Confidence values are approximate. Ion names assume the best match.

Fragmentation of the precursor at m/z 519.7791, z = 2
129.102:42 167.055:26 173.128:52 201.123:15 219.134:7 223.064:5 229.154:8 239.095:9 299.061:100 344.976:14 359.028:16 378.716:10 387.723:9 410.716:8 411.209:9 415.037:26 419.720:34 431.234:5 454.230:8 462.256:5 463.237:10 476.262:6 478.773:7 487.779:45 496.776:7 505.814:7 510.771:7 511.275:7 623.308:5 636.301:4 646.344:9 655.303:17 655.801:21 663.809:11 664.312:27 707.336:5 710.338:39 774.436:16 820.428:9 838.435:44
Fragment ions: {"y2": 219.134, "y5": 623.308, "y6": 710.338, "y7": 838.435, "y7²⁺": 419.720, "y8²⁺": 476.262, "b2": 201.123, "b7": 820.428, "b7²⁺": 410.716, "b8²⁺": 454.230, "y6-CH4SO": 646.344, "y7-CH4SO": 774.436, "y7-CH4SO²⁺": 387.723, "y7-NH3²⁺": 411.209, "a2": 173.128, "prec-CH4SO²⁺": 487.779, "prec-H2O²⁺": 510.771, "prec-H2O²⁺ M+1": 511.275}
Suggested sequence: SLKSKEM(ox)SL
Certainty: 0.99
Chemical formula: C43H79N11O16S; Share of listed intensity explained: 46%; Bonds covered: 6 of 8; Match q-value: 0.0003; Organism: Homo sapiens; Order not shown by the fragments: K5-M7

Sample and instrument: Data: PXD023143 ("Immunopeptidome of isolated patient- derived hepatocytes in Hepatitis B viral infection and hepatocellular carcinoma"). Source organism: Homo sapiens. Experimental condition: extract: HLA-I bound peptides (immunoprecipitation). Protease: none. Precursors were fragmented using HCD; instrument: Orbitrap Fusion Lumos.